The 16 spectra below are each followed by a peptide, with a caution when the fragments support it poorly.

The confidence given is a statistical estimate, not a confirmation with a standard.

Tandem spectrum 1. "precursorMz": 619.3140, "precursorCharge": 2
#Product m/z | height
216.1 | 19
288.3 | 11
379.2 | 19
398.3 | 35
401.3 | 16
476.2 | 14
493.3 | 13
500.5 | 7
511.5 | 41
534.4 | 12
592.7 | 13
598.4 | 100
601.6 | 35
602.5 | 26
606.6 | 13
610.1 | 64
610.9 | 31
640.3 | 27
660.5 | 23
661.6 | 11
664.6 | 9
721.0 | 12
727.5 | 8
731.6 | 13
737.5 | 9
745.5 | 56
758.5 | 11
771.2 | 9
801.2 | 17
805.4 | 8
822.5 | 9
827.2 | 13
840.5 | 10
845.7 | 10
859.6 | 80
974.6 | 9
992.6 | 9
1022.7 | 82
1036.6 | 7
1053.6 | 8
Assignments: y3 +NVR(+10.01) (398.3), y4 +I (511.5), y5 +S (598.4), y6 +F (745.5), y7 +N (859.6), y8 +Y (1022.7), b2 +TN (216.1), b3 +Y (379.2), b4 +N (493.3), b5 +F (640.3), b7 +SI (840.5), b9 +NV (1053.6), b4-NH3 (476.2), b7-H2O (822.5), b9-NH3 (1036.6), b6 or y6-H2O (727.5), precursor-H2O^2 (610.1)
Peptide: TNYNFSINVR(+10.01) (99%)
Chemical formula: C48[13C]6H82N12[15N]4O17 | Error: +0.6 ppm | Source protein: Uncharacterized protein (CNH36_10560, A0AAP2JV11)

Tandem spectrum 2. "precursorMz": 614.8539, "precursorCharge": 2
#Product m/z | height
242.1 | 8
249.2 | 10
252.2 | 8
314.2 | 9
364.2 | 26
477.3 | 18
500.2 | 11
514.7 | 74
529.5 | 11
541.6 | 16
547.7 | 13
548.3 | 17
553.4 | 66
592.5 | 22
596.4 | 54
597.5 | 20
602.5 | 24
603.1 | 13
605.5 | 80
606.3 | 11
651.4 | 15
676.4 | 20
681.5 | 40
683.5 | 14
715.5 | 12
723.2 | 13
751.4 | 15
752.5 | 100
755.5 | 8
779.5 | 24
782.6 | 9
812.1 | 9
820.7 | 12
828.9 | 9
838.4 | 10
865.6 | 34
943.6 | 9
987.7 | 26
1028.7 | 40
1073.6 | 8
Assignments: y2 +SK(+8.01) (242.1), y5 +PTI (553.4), y6 +Q (681.5), y7 +A (752.5), y8 +I (865.6), y9 +Y (1028.7), y9^2 (514.7), b3 +SLY (364.2), b4 +I (477.3), b5 +A (548.3), b6 +Q (676.4), b9 +PTI (987.7), b7-H2O (755.5), precursor-H2O^2 (605.5)
Peptide: SLYIAQPTISK(+8.01) (99%)
Chemical formula: C50[13C]6H93N11[15N]2O17 | Error: -1.8 ppm | Source protein: Transcriptional regulator LysR family protein (NWMN_2441, A0A0H3KAH7)

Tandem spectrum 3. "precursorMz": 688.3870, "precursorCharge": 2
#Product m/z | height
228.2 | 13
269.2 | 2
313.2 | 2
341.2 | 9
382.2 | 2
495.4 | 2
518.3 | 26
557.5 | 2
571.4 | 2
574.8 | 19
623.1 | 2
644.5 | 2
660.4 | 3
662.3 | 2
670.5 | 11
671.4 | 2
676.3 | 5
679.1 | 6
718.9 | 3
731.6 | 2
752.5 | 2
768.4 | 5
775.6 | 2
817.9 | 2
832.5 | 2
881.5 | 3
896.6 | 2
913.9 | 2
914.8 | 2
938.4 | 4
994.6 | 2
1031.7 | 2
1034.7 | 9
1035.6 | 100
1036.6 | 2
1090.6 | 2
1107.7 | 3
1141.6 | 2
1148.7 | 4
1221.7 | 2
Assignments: y2 +NK(+8.01) (269.2), y3 +I (382.2), y6 +EQL (752.5), y8 +GE (938.4), y9 +P (1035.6), y9^2 (518.3), y10 +I (1148.7), y10^2 (574.8), b2 +LN (228.2), b3 +I (341.2), b9 (994.6), b10 +I (1107.7), b11 +N (1221.7), b10-NH3 (1090.6), a3 (313.2), y9 M+1 (1036.6)
Peptide: LNIPGEEQLINK(+8.01) (99%)
Chemical formula: C54[13C]6H102N14[15N]2O20 | Error: -0.3 ppm | Source protein: Alkyl hydroperoxide reductase subunit F (ahpF, P66012)

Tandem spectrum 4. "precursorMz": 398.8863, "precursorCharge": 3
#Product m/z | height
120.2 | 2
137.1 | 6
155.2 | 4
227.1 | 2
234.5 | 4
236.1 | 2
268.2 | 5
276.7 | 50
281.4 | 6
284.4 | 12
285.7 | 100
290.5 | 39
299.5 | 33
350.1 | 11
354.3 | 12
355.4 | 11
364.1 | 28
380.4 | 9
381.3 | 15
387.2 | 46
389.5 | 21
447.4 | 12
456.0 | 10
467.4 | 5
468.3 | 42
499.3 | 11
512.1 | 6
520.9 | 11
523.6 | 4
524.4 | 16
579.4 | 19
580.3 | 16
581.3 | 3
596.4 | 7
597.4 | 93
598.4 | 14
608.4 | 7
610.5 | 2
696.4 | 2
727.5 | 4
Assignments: y1 +K(+8.01) (155.2), y3 +AQ (354.3), y4 +N (468.3), y5 +E (597.4), y6 +V (696.4), y9^2 +K(+8.01)QS (524.4), y9^3 (350.1), b2 +FK(+8.01) (284.4), b4 +QS (499.3), b6 +VE (727.5), b6^2 (364.1), b9^2 +NAQ (520.9), y1-H2O (137.1), y5-H2O (579.4), y8-H2O^2 (447.4), y5^2 or b5^2 (299.5)
Peptide: FK(+8.01)QSVENAQK(+8.01) (99%)
Chemical formula: C39[13C]12H83N11[15N]4O17 | Error: -0.4 ppm | Source protein: cysteine-S-conjugate beta-lyase (NWMN_0350, A0A0H3K6W7)

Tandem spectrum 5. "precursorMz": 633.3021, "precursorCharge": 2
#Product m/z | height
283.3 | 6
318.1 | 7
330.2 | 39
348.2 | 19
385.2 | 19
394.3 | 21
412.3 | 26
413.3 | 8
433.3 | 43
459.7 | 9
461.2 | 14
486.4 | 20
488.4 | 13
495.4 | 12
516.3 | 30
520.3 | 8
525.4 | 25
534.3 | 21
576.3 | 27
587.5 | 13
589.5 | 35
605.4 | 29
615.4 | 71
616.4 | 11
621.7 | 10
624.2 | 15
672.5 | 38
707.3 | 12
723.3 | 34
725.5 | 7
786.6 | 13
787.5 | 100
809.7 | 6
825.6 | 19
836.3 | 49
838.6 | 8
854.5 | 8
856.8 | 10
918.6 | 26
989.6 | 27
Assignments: y2 +QK(+8.01) (283.3), y3 +E (412.3), y4 +I (525.4), y5 +F (672.5), y6 +D (787.5), y7 +M (918.6), y7^2 (459.7), y8 +A (989.6), y8^2 (495.4), b3 +EFA (348.2), b7 (854.5), b3-H2O (330.2), b4-H2O (461.2), b5-H2O (576.3), b6-H2O (723.3), y3-H2O or y6^2 (394.3), y3 M+1 (413.3)
Peptide: EFAMDFIEQK(+8.01) (99%)
Chemical formula: C51[13C]6H84N10[15N]2O18S | Error: +0.6 ppm | Source protein: isochorismate synthase (NWMN_0912, A0A0H3KFK7)

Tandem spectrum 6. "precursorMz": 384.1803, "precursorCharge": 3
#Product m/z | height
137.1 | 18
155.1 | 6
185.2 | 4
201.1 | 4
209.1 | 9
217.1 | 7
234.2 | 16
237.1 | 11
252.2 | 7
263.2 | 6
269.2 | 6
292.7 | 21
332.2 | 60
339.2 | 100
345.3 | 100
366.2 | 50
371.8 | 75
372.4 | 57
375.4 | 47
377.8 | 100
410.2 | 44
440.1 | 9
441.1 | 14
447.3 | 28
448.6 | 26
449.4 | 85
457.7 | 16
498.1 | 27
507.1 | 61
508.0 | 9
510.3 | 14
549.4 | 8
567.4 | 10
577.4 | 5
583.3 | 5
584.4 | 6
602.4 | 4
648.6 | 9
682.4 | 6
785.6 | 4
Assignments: y1 +R(+10.01) (185.2), y2 +F (332.2), y3 +D (447.3), y4 +H (584.4), y4^2 (292.7), y7^2 +ENS (457.7), y8^2 +V (507.1), b2 +HV (237.1), b3 +E (366.2), b5 +NS (567.4), b7^2 +HD (410.2), b5-H2O (549.4), a2 (209.1)
Peptide: HVENSHDFR(+10.01) (99%)
Chemical formula: C42[13C]6H69N13[15N]4O16 | Error: -0.0 ppm | Source protein: Glycosyl transferase, group 1 family protein (NWMN_0527, A0A0H3KB58)

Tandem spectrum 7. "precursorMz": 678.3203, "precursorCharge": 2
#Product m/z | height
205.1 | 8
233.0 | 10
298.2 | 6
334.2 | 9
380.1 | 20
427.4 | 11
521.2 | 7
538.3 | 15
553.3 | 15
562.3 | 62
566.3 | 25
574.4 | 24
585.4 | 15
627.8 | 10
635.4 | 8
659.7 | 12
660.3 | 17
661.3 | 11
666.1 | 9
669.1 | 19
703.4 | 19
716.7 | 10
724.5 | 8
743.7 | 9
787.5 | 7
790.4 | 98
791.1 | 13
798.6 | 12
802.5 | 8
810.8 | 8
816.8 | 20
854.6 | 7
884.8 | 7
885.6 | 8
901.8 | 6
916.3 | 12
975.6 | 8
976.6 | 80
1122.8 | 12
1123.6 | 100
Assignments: y2 +IR(+10.01) (298.2), y3 +E (427.4), y4 +F (574.4), y5 +E (703.4), y6 +S (790.4), y7 +W (976.6), y8 +F (1123.6), y8^2 (562.3), y9^2 +M (627.8), b2 +TM (233.0), b3 +F (380.1), b4 +W (566.3), b5-H2O (635.4), a2 (205.1), a4 (538.3)
Peptide: TMFWSEFEIR(+10.01) (99%)
Chemical formula: C57[13C]6H88N10[15N]4O17S | Error: +0.4 ppm | Source protein: Uncharacterized hydrolase SAV2581 (SAV2581, Q99R57)

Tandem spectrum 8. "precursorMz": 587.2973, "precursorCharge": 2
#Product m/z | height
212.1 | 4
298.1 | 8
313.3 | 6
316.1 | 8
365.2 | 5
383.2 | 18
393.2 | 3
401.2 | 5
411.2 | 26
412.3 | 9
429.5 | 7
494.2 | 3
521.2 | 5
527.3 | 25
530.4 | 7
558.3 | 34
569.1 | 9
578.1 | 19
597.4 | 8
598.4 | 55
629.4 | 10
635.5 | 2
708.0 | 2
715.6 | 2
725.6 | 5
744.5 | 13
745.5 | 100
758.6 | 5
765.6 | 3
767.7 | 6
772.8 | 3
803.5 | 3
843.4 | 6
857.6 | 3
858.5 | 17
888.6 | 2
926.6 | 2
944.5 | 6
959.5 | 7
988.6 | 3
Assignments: y2 +GK(+8.01) (212.1), y3 +T (313.3), y4 +V (412.3), y5 +D (527.3), y6 +A (598.4), y7 +F (745.5), y8 +I (858.5), b3 +EGE (316.1), b3-H2O (298.1), b4-H2O (411.2), b5-H2O (558.3), b6-H2O (629.4), b7-H2O (744.5), b8-H2O (843.4), b9-H2O (944.5), a4 (401.2), precursor-H2O^2 (578.1)
Peptide: EGEIFADVTGK(+8.01) (99%)
Chemical formula: C45[13C]6H80N10[15N]2O19 | Error: -0.4 ppm

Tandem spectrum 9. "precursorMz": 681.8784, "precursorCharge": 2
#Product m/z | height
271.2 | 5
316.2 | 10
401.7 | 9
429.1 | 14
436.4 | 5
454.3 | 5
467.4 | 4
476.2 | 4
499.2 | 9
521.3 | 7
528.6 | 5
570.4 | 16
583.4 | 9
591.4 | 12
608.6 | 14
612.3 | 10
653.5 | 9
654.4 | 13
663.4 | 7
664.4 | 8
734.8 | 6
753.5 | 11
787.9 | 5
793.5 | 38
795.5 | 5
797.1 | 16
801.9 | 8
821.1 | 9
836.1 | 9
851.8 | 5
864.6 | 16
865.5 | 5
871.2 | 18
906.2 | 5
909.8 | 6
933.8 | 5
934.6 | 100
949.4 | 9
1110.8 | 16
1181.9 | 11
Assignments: y4 (499.2), y5 +A (570.4), y9 (934.6), b3 +AIM (316.2), b4 +L (429.1), b8 (793.5), b9 +A (864.6), b11 +FV (1110.8), b12 +A (1181.9), b7-NH3 (663.4), b9 M+1 (865.5)
Peptide: AIMLPPGLAFVAY (99%)
Chemical formula: C67H103N13O15S | Error: +0.4 ppm | Source protein: Aminotransferase, class V (NWMN_1616, A0A0H3K8Z8)

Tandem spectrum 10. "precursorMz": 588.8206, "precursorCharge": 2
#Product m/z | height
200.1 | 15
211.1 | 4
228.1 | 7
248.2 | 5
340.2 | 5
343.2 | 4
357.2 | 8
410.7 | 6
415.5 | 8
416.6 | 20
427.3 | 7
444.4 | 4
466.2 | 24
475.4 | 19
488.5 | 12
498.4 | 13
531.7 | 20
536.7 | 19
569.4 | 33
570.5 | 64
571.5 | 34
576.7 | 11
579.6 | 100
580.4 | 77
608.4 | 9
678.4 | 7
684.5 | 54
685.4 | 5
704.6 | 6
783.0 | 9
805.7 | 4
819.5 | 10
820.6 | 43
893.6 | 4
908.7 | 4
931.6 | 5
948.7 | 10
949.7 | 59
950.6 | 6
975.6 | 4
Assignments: y3 +LER(+10.01) (427.3), y4 +A (498.4), y5 +A (569.4), y6 +D (684.5), y7 +K(+8.01) (820.6), y8 +E (949.7), b2 +NI (228.1), b3 +E (357.2), b5 +K(+8.01)D (608.4), y8-H2O (931.6), b2-NH3 (211.1), b3-NH3 (340.2), b4-H2O (475.4), b9-NH3 (975.6), a2 (200.1), precursor-H2O^2 (579.6), y6 M+1 (685.4), y8 M+1 (950.6)
Peptide: NIEK(+8.01)DAALER(+10.01) (99%)
Chemical formula: C36[13C]12H83N9[15N]6O18 | Error: +0.1 ppm | Source protein: ATP-dependent Clp protease ATP-binding subunit ClpC (clpC, Q99W78)

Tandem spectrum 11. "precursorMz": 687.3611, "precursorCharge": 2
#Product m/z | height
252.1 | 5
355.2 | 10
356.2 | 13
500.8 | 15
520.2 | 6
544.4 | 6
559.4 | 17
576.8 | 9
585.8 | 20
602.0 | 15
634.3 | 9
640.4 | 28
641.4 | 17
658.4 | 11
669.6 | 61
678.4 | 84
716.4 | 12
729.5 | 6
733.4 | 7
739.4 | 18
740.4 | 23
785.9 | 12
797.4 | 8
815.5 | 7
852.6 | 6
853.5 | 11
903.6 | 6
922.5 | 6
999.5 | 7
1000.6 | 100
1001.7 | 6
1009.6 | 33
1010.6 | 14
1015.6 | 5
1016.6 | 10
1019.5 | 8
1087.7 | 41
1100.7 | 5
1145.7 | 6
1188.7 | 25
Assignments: y3 +VTK(+8.01) (355.2), y5 +GF (559.4), y6 +V (658.4), y7 +A (729.5), y9 +SS (903.6), y10 +P (1000.6), y10^2 (500.8), y11 +S (1087.7), y11^2 (544.4), y12 +T (1188.7), b8 (716.4), b9 +V (815.5), b11 +GF (1019.5), y6-H2O (640.4), b4-H2O (356.2), b9-H2O (797.4), b12-H2O (1100.7), precursor-H2O^2 (678.4)
Peptide: GQTSPSSAVGFVTK(+8.01) (99%)
Chemical formula: C53[13C]6H96N14[15N]2O21 | Error: -0.1 ppm | Source protein: Pyruvate ferredoxin oxidoreductase, beta subunit (porB, A0A0H3KCH0)

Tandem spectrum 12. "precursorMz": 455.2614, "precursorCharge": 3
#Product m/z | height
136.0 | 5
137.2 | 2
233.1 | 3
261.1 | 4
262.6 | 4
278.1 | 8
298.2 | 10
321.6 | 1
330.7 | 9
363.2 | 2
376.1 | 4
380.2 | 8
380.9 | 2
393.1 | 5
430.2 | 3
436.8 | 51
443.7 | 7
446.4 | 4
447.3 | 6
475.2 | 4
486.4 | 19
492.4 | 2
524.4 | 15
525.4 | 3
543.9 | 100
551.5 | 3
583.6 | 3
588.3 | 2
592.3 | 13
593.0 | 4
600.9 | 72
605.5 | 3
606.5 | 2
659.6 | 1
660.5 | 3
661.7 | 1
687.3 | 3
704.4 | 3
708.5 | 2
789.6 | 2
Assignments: y2 +IR(+10.01) (298.2), y4 +PE (524.4), y5 +K(+8.01) (660.5), y5^2 (330.7), y6^2 +V (380.2), y7^2 +L (436.8), y8^2 +V (486.4), y9^2 +D (543.9), y10^2 +N (600.9), b2 +YN (278.1), b3 +D (393.1), b6 +VLV (704.4), b2-NH3 (261.1), b3-NH3 (376.1), b4-NH3 (475.2), y10-H2O^2 or y10-NH3^2 (592.3), y4 M+1 (525.4)
Peptide: YNDVLVK(+8.01)PEIR(+10.01) (99%)
Chemical formula: C49[13C]12H100N10[15N]6O18 | Error: -0.2 ppm | Source protein: Tryptophan--tRNA ligase (trpS, P67592)

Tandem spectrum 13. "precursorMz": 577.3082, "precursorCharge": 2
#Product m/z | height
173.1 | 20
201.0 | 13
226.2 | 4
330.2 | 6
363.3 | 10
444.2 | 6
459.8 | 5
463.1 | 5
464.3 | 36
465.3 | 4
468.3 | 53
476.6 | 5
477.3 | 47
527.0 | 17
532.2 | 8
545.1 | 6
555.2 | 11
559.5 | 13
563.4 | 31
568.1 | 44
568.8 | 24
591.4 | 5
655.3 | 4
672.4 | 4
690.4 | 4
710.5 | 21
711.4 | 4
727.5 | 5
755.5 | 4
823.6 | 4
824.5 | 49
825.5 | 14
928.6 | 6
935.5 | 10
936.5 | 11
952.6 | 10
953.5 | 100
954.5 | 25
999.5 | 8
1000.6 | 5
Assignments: y2 +AK(+8.01) (226.2), y3 +H (363.3), y4 +T (464.3), y5 +V (563.4), y6 +F (710.5), y7 +N (824.5), y8 +E (953.5), y8^2 (477.3), y9^2 +V (527.0), b2 +TV (201.0), b3 +E (330.2), b4 +N (444.2), b5 +F (591.4), b6 +V (690.4), b8 +TH (928.6), b9 +A (999.5), y8-H2O (935.5), y8-NH3 (936.5), y8-H2O^2 (468.3), b6-H2O (672.4), a2 (173.1), precursor-H2O^2 (568.1), y4 M+1 (465.3), y6 M+1 (711.4), y7 M+1 (825.5), y8 M+1 (954.5), b9 M+1 (1000.6)
Peptide: TVENFVTHAK(+8.01) (99%)
Chemical formula: C45[13C]6H80N12[15N]2O16 | Error: -0.0 ppm | Source protein: Putative peptidyl-prolyl cis-trans isomerase (SAV0954, Q99VD4)

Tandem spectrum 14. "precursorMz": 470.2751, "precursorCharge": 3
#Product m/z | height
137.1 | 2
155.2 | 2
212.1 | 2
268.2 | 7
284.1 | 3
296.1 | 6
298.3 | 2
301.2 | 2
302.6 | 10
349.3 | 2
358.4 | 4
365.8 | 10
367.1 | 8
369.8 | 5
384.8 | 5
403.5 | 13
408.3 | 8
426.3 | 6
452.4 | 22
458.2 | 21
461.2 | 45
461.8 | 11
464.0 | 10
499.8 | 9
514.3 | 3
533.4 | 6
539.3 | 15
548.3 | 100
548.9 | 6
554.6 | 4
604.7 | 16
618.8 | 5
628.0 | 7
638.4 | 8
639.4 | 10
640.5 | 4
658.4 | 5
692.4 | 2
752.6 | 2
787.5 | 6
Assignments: y1 +K(+8.01) (155.2), y2 +L (268.2), y4 +EK(+8.01) (533.4), y8^2 (499.8), y9^2 +P (548.3), b7^2 (403.5), b11^2 (628.0), y1-H2O (137.1), b6-H2O (658.4), b7-H2O (787.5), y5 or y10^2 (604.7)
Peptide: EALPK(+8.01)EEAEK(+8.01)LK(+8.01) (99%)
Chemical formula: C43[13C]18H105N9[15N]6O21 | Error: -0.1 ppm | Source protein: Large ribosomal subunit protein bL12 (rplL, A6QEJ2)

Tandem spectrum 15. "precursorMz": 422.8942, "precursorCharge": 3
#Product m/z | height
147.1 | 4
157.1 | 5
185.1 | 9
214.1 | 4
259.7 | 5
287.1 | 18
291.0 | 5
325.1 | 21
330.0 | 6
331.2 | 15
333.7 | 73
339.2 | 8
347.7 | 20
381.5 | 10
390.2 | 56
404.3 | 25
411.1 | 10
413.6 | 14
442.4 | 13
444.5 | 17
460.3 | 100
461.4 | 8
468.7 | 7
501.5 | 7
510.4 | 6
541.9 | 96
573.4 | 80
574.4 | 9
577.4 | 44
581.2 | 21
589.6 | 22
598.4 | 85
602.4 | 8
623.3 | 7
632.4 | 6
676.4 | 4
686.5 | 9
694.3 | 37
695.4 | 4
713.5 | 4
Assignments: y1 +K (147.1), y3 +AI (331.2), y4 +E (460.3), y5 +I (573.4), y5^2 (287.1), y6 +I (686.5), y10^2 (598.4), b5 (581.2), b6 +I (694.3), b6^2 (347.7), b7^2 +I (404.3), b8^2 +E (468.7), y4-H2O (442.4), b6-H2O (676.4), y4 M+1 (461.4), y5 M+1 (574.4), b6 M+1 (695.4)
Peptide: AN(+0.98)HEQIIEAIK (75%) or ANHEQ(+0.98)IIEAIK (25%)
Source protein: Large ribosomal subunit protein bL12 (rplL, A6QEJ2)

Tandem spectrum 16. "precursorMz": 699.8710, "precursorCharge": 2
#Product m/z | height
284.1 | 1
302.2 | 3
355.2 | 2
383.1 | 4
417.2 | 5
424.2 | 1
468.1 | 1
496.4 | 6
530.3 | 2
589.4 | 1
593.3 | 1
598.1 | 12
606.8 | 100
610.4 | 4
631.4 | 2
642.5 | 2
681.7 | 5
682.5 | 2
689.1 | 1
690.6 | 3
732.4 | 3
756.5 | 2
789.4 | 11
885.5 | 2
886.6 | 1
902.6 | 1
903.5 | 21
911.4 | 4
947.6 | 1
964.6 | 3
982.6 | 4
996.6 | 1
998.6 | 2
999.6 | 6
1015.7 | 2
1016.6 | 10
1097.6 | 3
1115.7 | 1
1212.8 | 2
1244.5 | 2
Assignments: y2 +FK(+8.01) (302.2), y3 +D (417.2), y4 +I (530.3), y5 +T (631.4), y6 +T (732.4), y7 +G (789.4), y8 +N (903.5), y9 +L (1016.6), y11^2 +PV (606.8), y12^2 +A (642.5), b4 (383.1), b5 +L (496.4), b6 +N (610.4), b10 (982.6), b11 +D (1097.6), y8-H2O (885.5), y9-H2O (998.6), y9-NH3 (999.6), y11-H2O^2 (598.1), b10-H2O (964.6), y8-H2O M+1 (886.6)
Peptide: DAPVLNGTTIDFK(+8.01) (99%)
Chemical formula: C56[13C]6H99N13[15N]2O21 | Error: -0.5 ppm

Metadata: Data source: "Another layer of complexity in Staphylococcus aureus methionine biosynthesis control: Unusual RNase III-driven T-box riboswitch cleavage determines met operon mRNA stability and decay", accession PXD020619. Sample source (organism): Staphylococcus aureus subsp. aureus str. Newman. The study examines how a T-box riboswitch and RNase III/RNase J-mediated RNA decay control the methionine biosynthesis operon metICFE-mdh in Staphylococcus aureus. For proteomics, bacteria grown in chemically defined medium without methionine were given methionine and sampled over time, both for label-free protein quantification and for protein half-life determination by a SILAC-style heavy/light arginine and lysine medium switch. Digested with trypsin. Low-resolution MS/MS; allow 0.5 m/z on fragment masses.